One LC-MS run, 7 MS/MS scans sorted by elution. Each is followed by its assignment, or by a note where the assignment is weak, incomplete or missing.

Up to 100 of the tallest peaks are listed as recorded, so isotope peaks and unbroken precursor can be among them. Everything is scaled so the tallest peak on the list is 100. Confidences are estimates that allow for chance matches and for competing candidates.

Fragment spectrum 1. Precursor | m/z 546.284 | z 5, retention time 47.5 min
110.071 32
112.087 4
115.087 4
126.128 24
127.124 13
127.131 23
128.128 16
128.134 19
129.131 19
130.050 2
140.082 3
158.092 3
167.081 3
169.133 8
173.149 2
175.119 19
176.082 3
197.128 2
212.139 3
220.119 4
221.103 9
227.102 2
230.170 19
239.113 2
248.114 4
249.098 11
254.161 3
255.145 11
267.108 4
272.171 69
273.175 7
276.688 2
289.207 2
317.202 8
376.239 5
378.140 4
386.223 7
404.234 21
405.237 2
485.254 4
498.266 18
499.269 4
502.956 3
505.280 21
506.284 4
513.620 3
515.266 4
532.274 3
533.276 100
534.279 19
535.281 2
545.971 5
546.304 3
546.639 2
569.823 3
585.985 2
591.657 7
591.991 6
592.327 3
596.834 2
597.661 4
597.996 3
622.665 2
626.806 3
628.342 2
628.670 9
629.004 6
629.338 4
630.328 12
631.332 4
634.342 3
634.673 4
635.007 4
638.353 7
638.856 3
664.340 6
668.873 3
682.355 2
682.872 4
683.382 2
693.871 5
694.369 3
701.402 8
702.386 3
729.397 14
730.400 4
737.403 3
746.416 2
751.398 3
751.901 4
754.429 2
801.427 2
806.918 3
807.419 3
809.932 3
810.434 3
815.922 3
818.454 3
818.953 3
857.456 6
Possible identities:
1) [TMT6plex]-SSEPVQHEESIRK[TMT6plex]PS[Phospho]PEPR (prob. 90%)
2) [TMT6plex]-SSEPVQHEES[Phospho]IRK[TMT6plex]PSPEPR (prob. 5%)
The doubt is over which residue is modified.
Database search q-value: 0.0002 | Source protein: Tight junction protein 2 (TJP2, Q9UDY2) | Taxon: Homo sapiens
Peak labels, taking the likeliest candidate: 110.07 -> immonium H, 112.09 -> immonium R-NH3, 126.13 -> reporter, 127.12 -> reporter, 127.13 -> reporter, 128.13 -> reporter, 128.13 -> reporter, 129.13 -> reporter, 158.09 -> y1-NH3, 169.13 -> internal PV-CO, 175.12 -> y1, 197.13 -> internal PV, 227.10 -> internal EP, 230.17 -> cleaved tag, 239.11 -> internal HE-CO, 249.10 -> internal HE-H2O, 254.16 -> y2-H2O, 255.15 -> y2-NH3, 267.11 -> internal HE, 272.17 -> y2, 273.18 -> y2 13C, 289.21 -> a1, 317.20 -> b1, 376.24 -> a2, 386.22 -> b2-H2O, 404.23 -> b2, 405.24 -> b2 13C, 498.27 -> y4, 499.27 -> y4 13C, 505.28 -> a3, 506.28 -> a3 13C, 515.27 -> b3-H2O, 533.28 -> b3, 534.28 -> b3 13C, 535.28 -> b3 13C2, 626.81 -> b9++, 630.33 -> b4, 631.33 -> b4 13C, 664.34 -> y6-H3PO4, 701.40 -> a5, 729.40 -> b5, 730.40 -> b5 13C, 818.45 -> y12-H3PO4++, 818.95 -> y12-H3PO4++ 13C, 857.46 -> b6

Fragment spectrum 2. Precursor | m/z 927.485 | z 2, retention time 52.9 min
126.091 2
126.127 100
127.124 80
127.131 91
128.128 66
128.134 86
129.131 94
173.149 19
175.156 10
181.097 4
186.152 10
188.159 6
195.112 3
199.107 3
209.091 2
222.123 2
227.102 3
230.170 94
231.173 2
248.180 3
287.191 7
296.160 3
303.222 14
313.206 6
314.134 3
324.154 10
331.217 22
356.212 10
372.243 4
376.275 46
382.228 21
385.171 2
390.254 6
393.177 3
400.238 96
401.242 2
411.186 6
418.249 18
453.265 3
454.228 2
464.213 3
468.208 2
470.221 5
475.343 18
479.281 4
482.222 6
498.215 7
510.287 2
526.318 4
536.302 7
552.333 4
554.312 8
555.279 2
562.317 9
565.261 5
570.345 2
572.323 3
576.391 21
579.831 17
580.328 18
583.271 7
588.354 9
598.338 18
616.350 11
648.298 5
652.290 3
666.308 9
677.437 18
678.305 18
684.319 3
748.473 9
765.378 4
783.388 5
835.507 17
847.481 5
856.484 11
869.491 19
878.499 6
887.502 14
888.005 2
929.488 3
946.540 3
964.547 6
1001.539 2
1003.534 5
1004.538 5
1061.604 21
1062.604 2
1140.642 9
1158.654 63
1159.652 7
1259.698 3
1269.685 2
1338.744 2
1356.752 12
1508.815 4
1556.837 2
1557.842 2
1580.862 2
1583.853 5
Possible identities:
1) [TMT6plex]-TS[Phospho]PTPPESATTVK[TMT6plex] (prob. 95%)
Source protein: Cytospin-B (SPECC1, Q5M775) | Taxon: Homo sapiens
Peak labels: 126.13 -> reporter, 127.12 -> reporter, 127.13 -> reporter, 128.13 -> reporter, 128.13 -> reporter, 129.13 -> reporter, 181.10 -> internal PT-H2O, 195.11 -> internal PP, 199.11 -> internal PT, 209.09 -> internal PE-H2O, 227.10 -> internal PE, 230.17 -> cleaved tag, 231.17 -> cleaved tag 13C, 296.16 -> internal PTP, 303.22 -> a1, 314.13 -> internal PES, 324.15 -> internal PPE, 331.22 -> b1, 376.28 -> y1, 385.17 -> internal PESA, 400.24 -> b2-H3PO4, 401.24 -> b2-H3PO4 13C, 411.19 -> internal PPES, 470.22 -> a2, 475.34 -> y2, 482.22 -> internal PPESA, 498.22 -> b2, 576.39 -> y3, 579.83 -> y9++, 580.33 -> y9++ 13C, 583.27 -> internal PPESAT, 598.34 -> b4-H3PO4, 677.44 -> y4, 678.31 -> b4-H2O, 748.47 -> y5, 835.51 -> y6, 878.50 -> p-H3PO4++, 946.54 -> y7-H2O, 964.55 -> y7, 1061.60 -> y8, 1062.60 -> y8 13C, 1140.64 -> y9-H2O, 1158.65 -> y9, 1159.65 -> y9 13C, 1259.70 -> y10, 1338.74 -> y11-H2O, 1356.75 -> y11

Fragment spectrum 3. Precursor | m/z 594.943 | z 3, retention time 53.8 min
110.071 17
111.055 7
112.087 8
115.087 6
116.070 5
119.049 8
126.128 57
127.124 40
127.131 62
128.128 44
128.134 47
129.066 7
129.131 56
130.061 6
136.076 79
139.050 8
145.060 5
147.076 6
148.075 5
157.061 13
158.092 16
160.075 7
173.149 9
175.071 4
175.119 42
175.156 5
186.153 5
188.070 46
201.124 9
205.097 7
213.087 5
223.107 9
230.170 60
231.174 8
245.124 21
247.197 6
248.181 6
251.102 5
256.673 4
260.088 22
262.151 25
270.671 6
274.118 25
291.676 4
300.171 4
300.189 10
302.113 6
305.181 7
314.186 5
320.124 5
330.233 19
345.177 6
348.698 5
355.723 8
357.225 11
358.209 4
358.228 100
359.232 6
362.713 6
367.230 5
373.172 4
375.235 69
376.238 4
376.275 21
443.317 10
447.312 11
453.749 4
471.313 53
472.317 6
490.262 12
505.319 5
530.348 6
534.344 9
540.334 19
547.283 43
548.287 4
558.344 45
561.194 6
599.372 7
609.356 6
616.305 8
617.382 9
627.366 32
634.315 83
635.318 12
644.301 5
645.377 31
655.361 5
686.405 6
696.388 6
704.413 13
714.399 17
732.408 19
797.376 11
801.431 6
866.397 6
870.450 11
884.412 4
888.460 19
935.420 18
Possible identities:
1) [TMT6plex]-QLSSSS[Phospho]SYSGDISR (prob. 80%)
2) [TMT6plex]-QLSSSSS[Phospho]YSGDISR (prob. 15%)
The doubt is over which residue is modified.
Source protein: Multidrug resistance-associated protein 1 (ABCC1, P33527) | Taxon: Homo sapiens
Peak labels, taking the likeliest candidate: 112.09 -> immonium R-NH3, 126.13 -> reporter, 127.12 -> reporter, 127.13 -> reporter, 128.13 -> reporter, 128.13 -> reporter, 129.13 -> reporter, 136.08 -> immonium Y, 145.06 -> internal SG, 147.08 -> internal SS-CO, 157.06 -> internal SS-H2O, 158.09 -> y1-NH3, 175.07 -> internal SS, 175.12 -> y1, 201.12 -> internal LS, 223.11 -> internal SY-CO, 230.17 -> cleaved tag, 231.17 -> cleaved tag 13C, 245.12 -> y2-NH3, 251.10 -> internal SY, 260.09 -> internal SGD, 262.15 -> y2, 330.23 -> a1, 357.23 -> y3-H2O, 358.21 -> y3-NH3, 358.23 -> b1, 359.23 -> b1 13C, 373.17 -> internal SGDI, 375.24 -> y3, 376.24 -> y3 13C, 443.32 -> a2, 471.31 -> b2, 472.32 -> b2 13C, 490.26 -> y4, 530.35 -> a3, 540.33 -> b3-H2O, 547.28 -> y5, 548.29 -> y5 13C, 558.34 -> b3, 616.31 -> y6-H2O, 617.38 -> a4, 627.37 -> b4-H2O, 634.32 -> y6, 635.32 -> y6 13C, 645.38 -> b4, 704.41 -> a5, 714.40 -> b5-H2O, 732.41 -> b5, 797.38 -> y7, 801.43 -> b6-H3PO4, 866.40 -> y8-H2O, 884.41 -> y8, 888.46 -> b7-H3PO4

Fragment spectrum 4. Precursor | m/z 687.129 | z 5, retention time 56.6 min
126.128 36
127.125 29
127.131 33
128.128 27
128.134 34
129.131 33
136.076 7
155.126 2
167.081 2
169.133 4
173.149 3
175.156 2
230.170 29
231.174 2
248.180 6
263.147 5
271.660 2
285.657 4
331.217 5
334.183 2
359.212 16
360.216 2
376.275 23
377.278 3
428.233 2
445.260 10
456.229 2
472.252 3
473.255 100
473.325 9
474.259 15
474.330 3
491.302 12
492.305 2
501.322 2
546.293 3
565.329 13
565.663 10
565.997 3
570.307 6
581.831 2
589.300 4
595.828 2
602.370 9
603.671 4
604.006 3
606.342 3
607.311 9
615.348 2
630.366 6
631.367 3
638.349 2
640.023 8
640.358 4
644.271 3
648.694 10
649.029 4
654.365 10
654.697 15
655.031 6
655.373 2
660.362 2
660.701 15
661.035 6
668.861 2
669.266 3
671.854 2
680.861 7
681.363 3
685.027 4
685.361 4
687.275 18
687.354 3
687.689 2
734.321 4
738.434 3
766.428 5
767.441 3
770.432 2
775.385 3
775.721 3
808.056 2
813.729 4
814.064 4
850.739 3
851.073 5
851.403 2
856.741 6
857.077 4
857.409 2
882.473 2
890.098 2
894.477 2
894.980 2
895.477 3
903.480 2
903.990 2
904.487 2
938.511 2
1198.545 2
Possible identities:
1) [TMT6plex]-ENPPVEDS[Phospho]SDEDDK[TMT6plex]RNQGNLYDK[TMT6plex] (prob. 55%)
2) [TMT6plex]-ENPPVEDSS[Phospho]DEDDK[TMT6plex]RNQGNLYDK[TMT6plex] (prob. 45%)
The doubt is over which residue is modified.
Source protein: Dolichyl-diphosphooligosaccharide--protein glycosyltransferase subunit STT3B (STT3B, Q8TCJ2) | Taxon: Homo sapiens
Peak labels, taking the likeliest candidate: 126.13 -> reporter, 127.13 -> reporter, 127.13 -> reporter, 128.13 -> reporter, 128.13 -> reporter, 129.13 -> reporter, 136.08 -> immonium Y, 230.17 -> cleaved tag, 231.17 -> cleaved tag 13C, 331.22 -> a1, 359.21 -> b1, 360.22 -> b1 13C, 376.28 -> y1, 377.28 -> y1 13C, 445.26 -> a2, 456.23 -> b2-NH3, 473.26 -> b2, 474.26 -> b2 13C, 491.30 -> y2, 492.31 -> y2 13C, 565.33 -> y10+++, 565.66 -> y10+++ 13C, 566.00 -> y10+++ 13C2, 570.31 -> b3, 603.67 -> y11+++, 604.01 -> y11+++ 13C, 654.37 -> y3, 655.37 -> y3 13C, 668.86 -> y9++, 685.03 -> y13+++, 685.36 -> y13+++ 13C, 738.43 -> a5, 766.43 -> b5, 767.44 -> y4, 895.48 -> b6, 938.51 -> y6

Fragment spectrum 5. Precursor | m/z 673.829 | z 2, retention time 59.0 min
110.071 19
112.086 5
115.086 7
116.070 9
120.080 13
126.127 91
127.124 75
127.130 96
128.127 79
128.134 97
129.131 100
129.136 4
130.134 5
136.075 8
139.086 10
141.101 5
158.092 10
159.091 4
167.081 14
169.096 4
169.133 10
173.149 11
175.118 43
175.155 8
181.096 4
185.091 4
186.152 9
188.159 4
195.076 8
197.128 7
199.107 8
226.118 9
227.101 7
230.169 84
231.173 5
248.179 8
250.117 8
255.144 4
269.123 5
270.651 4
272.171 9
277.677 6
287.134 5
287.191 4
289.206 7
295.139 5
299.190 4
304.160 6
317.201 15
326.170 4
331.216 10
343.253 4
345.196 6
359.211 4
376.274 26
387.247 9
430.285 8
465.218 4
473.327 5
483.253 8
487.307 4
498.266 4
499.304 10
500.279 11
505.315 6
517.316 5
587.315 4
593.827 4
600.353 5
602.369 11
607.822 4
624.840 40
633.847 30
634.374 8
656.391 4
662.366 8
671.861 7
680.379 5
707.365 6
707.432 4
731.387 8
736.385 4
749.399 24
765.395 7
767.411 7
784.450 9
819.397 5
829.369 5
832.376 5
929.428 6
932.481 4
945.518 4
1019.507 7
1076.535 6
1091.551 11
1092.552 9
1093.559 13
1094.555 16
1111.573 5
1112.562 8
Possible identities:
1) [TMT6plex]-SLSYS[Phospho]PVER (prob. 90%)
2) [TMT6plex]-SLS[Phospho]YSPVER (prob. 5%)
The doubt is over which residue is modified.
Source protein: Serine/arginine repetitive matrix protein 2 (SRRM2, Q9UQ35) | Taxon: Homo sapiens
Peak labels, taking the likeliest candidate: 112.09 -> immonium R-NH3, 126.13 -> reporter, 127.12 -> reporter, 127.13 -> reporter, 128.13 -> reporter, 128.13 -> reporter, 129.13 -> reporter, 129.14 -> reporter, 130.13 -> reporter, 136.08 -> immonium Y, 158.09 -> y1-NH3, 175.12 -> y1, 230.17 -> cleaved tag, 231.17 -> cleaved tag 13C, 287.13 -> y2-NH3, 289.21 -> a1, 304.16 -> y2, 317.20 -> b1, 326.17 -> internal PVE, 430.29 -> b2, 483.25 -> y4-NH3, 499.30 -> b3-H2O, 500.28 -> y4, 517.32 -> b3, 624.84 -> p-H3PO4++, 662.37 -> b4-H2O, 680.38 -> b4, 749.40 -> b5-H3PO4, 819.40 -> y7-H3PO4, 829.37 -> b5-H2O, 932.48 -> y8-H3PO4, 945.52 -> b7-H3PO4

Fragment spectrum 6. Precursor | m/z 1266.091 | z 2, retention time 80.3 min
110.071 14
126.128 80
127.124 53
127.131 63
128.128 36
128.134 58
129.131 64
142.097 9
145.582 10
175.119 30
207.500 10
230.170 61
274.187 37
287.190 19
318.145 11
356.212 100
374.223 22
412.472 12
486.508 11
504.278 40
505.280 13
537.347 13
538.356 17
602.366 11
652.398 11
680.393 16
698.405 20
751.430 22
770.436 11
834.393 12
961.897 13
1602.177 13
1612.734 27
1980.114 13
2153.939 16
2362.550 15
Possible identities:
1) [TMT6plex]-GS[Phospho]PLNAAPYGIESMSQDTEVR (prob. 90%)
Source protein: Tyrosine-protein phosphatase non-receptor type 1 (PTPN1, P18031) | Taxon: Homo sapiens
Peak labels: 126.13 -> reporter, 127.12 -> reporter, 127.13 -> reporter, 128.13 -> reporter, 128.13 -> reporter, 129.13 -> reporter, 175.12 -> y1, 230.17 -> cleaved tag, 274.19 -> y2, 287.19 -> b1, 318.15 -> internal PYG, 356.21 -> b2-H3PO4, 504.28 -> y4, 505.28 -> y4 13C, 680.39 -> b5-H3PO4, 751.43 -> b6-H3PO4, 834.39 -> y7

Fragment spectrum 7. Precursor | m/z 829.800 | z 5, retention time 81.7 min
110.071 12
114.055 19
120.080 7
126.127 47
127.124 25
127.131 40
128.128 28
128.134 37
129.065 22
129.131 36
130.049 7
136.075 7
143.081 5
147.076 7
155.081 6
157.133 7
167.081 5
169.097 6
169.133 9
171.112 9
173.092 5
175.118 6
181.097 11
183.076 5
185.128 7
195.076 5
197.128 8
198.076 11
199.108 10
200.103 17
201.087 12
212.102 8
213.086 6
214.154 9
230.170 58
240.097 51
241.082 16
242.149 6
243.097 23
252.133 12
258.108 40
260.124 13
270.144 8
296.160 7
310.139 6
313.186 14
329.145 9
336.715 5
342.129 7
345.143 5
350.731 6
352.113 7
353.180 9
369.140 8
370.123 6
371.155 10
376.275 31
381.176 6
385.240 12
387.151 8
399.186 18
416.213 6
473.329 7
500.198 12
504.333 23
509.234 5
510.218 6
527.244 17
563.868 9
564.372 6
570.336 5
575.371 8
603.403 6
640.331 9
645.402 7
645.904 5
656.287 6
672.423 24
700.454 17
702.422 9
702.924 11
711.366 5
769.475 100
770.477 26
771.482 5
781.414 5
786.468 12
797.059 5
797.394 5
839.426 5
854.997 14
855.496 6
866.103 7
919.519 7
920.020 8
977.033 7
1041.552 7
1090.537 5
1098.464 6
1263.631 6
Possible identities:
1) [Acetyl]-AEQEPTAEQLAQIAAENEEDEHS[Phospho]VNYK[TMT6plex]PPAQK[TMT6plex] (prob. 99%)
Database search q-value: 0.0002 | Source protein: Rho GDP-dissociation inhibitor 1 (ARHGDIA, P52565) | Taxon: Homo sapiens
Peak labels: 110.07 -> immonium H, 114.06 -> b1, 126.13 -> reporter, 127.12 -> reporter, 127.13 -> reporter, 128.13 -> reporter, 128.13 -> reporter, 129.13 -> reporter, 136.08 -> immonium Y, 230.17 -> cleaved tag, 243.10 -> b2, 252.13 -> internal PTA-H2O, 270.14 -> internal PTA, 313.19 -> internal QLA, 329.15 -> internal AEQ, 336.72 -> y4++, 369.14 -> internal EQE-H2O, 371.16 -> b3, 376.28 -> y1, 385.24 -> y5++, 387.15 -> internal EQE, 399.19 -> internal EPTA, 500.20 -> b4, 504.33 -> y2, 527.24 -> internal PTAEQ, 563.87 -> y6++, 564.37 -> y6++ 13C, 575.37 -> y3, 640.33 -> internal PTAEQL, 645.40 -> y7++, 645.90 -> y7++ 13C, 672.42 -> y4, 702.42 -> y8++, 702.92 -> y8++ 13C, 769.48 -> y5, 770.48 -> y5 13C, 771.48 -> y5 13C2, 786.47 -> y10-H3PO4++, 855.00 -> y11-H3PO4++, 855.50 -> y11-H3PO4++ 13C, 919.52 -> y12-H3PO4++, 920.02 -> y12-H3PO4++ 13C, 977.03 -> y13-H3PO4++, 1041.55 -> y14-H3PO4++, 1090.54 -> y14++

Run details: The sample was sourced from Homo sapiens. Sample details: material: biliary tract cancer cells; strain: KKU-100; time: 15 min; extract: Fe(III)-IMAC phosphopeptide enrichment. The protease here was trypsin. The mass spectrometer was Q Exactive.